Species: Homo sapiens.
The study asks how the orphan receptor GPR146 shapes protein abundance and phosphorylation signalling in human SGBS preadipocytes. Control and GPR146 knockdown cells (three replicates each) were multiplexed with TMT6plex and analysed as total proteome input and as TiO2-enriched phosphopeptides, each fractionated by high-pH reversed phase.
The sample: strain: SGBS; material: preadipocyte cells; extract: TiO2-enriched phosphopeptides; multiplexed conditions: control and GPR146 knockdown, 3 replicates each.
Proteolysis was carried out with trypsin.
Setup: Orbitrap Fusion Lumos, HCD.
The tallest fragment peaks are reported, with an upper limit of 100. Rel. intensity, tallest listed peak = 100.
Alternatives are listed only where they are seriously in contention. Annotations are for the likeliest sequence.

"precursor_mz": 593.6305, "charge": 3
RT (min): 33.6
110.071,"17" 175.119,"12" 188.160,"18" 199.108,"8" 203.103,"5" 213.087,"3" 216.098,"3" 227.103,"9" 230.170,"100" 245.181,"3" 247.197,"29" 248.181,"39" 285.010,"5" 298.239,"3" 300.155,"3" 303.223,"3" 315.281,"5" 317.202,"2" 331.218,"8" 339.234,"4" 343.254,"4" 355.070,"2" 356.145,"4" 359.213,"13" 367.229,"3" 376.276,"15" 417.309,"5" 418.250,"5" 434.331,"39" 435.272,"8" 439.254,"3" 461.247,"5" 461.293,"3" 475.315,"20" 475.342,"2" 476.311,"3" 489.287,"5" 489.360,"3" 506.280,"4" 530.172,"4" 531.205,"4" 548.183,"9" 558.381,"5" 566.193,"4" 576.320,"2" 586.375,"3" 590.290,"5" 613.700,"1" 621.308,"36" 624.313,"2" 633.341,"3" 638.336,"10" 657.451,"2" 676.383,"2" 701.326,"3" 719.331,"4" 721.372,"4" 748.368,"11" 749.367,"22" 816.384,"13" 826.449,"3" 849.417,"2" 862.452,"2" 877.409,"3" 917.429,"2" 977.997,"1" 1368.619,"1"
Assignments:
- 230.170: whole tag
- 621.308: b3+
- 749.367: b4+
- 359.213: b1+
- 816.384: y7+
- 175.119: y1+
- 331.218: a1+
- 461.247: y4+
- 590.290: y5+
- 719.331: y6+
- 506.280: b2+
- 721.372: a4+
- 356.145: internal PEE
- 701.326: y6-H2O+
- 917.429: y8+
- 862.452: b5+
Assignment: [+229.1629]-EFDQLTPEESQAR
Reliability: 99%
Modified residues: a TMT 6/10/11-plex tag on the N-terminus | Calculated mass: 1777.8685 Da | Error: +0.6 ppm | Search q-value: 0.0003 | Protein's organism: Homo sapiens | Residues the ladder does not order: S10-A12